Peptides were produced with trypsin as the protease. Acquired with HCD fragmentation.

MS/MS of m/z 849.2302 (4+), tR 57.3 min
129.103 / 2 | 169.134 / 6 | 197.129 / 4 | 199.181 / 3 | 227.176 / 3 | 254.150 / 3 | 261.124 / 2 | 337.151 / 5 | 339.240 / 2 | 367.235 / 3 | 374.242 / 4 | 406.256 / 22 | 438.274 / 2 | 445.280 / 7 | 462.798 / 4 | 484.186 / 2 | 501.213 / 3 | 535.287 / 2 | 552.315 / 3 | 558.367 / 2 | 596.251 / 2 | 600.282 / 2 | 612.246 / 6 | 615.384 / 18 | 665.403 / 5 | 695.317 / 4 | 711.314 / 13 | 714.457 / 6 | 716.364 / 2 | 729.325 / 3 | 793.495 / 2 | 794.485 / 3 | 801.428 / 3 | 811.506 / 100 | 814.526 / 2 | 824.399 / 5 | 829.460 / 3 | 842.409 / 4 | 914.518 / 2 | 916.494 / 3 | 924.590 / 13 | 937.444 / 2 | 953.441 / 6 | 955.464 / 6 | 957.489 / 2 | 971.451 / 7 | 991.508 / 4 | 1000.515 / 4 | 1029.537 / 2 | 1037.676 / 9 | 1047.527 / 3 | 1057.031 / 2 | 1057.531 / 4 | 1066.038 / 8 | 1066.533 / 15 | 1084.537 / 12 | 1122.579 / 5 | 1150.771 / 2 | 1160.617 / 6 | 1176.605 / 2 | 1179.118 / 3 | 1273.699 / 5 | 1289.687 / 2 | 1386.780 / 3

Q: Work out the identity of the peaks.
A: 374.242 y3 +NLK | 445.280 y4 +A | 558.367 y5 +I | 615.384 y6 +G | 714.457 y7 +V | 811.506 y8 +P | 406.256 y8++ | 924.590 y9 +L | 462.798 y9++ | 1037.676 y10 +L | 729.325 b6 | 842.409 b7 +L | 971.451 b8 +E | 1084.537 b9 +L | 1000.515 b17++ | 1066.038 b18++ +M | 1122.579 b19++ +I | 1179.118 b20++ +I | 129.103 y1-H2O | 794.485 y8-NH3 | 337.151 b3-H2O | 484.186 b4-H2O | 612.246 b5-H2O | 711.314 b6-H2O | 824.399 b7-H2O | 953.441 b8-H2O | 1066.533 b9-H2O | 991.508 b17-H2O++ | 1057.031 b18-H2O++ | 1057.531 b18-NH3++ | 169.134 internal PV-CO | 197.129 internal PV | 199.181 internal II-CO | 227.176 internal II | 254.150 internal PVG | 261.124 internal PY | 367.235 internal LPVG | 438.274 internal PVGIA | 501.213 internal PQM[+15.9949]Q | 552.315 internal PVGIAN | 600.282 internal PQM[+15.9949]QV

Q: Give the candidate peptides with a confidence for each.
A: EPQM[+15.9949]QVLELPYVNNKLSMIILLPVGIANLK 0.99

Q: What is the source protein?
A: Serpin B11 (SERPINB11, Q96P15), residues 228 to 257.